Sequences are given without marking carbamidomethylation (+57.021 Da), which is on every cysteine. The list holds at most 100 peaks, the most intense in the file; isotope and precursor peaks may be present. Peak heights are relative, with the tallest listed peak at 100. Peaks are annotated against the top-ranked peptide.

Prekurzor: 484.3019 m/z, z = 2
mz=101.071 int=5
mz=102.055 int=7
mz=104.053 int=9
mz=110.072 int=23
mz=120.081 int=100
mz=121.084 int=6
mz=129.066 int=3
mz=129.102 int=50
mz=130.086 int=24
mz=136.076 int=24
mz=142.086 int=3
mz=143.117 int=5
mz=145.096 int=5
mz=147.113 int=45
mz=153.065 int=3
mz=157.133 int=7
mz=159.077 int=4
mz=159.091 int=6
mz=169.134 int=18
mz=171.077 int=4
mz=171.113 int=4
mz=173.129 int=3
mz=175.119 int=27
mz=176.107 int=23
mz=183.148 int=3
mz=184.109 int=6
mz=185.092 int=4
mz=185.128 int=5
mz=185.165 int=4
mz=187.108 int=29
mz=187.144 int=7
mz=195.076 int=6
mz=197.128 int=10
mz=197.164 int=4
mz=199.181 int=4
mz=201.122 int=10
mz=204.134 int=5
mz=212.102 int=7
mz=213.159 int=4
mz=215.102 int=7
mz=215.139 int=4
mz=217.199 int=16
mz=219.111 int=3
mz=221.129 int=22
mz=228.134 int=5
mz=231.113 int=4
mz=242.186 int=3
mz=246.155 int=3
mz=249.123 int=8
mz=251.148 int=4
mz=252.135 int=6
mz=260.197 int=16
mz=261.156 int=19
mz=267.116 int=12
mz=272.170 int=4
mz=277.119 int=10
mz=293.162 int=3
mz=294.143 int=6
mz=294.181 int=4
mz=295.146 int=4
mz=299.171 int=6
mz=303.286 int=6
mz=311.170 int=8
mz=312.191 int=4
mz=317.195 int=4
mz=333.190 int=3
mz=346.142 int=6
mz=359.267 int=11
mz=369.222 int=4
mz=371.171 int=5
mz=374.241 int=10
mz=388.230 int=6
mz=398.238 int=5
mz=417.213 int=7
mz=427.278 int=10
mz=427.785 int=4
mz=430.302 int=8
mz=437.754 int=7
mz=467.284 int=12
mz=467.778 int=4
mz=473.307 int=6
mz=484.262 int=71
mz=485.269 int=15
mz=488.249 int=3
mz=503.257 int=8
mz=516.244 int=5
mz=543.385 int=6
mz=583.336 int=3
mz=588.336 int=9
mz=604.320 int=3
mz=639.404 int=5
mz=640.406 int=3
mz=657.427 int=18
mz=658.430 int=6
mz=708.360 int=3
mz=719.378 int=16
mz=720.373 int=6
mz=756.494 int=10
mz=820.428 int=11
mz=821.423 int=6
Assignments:
y1 +K: 147.113
y2 +L: 260.197
y3 +V: 359.267
y4 +A: 430.302
y5 +L: 543.385
y6 +N: 657.427
y7 +V: 756.494
y8²⁺ +P: 427.278
b2 +NP: 212.102
b3 +V: 311.170
y1-H2O: 129.102
y1-NH3: 130.086
y2-H2O: 242.186
b2-NH3: 195.076
b3-H2O: 293.162
b3-NH3: 294.143
a2: 184.109
y6+i: 658.430
Match: NPVNLAVLK, near certain
PTMs: none
Explained intensity: 24%
Taxon: Homo sapiens

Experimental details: Biological source: Homo sapiens. The protease used was trypsin. Setup: Q Exactive HF, HCD.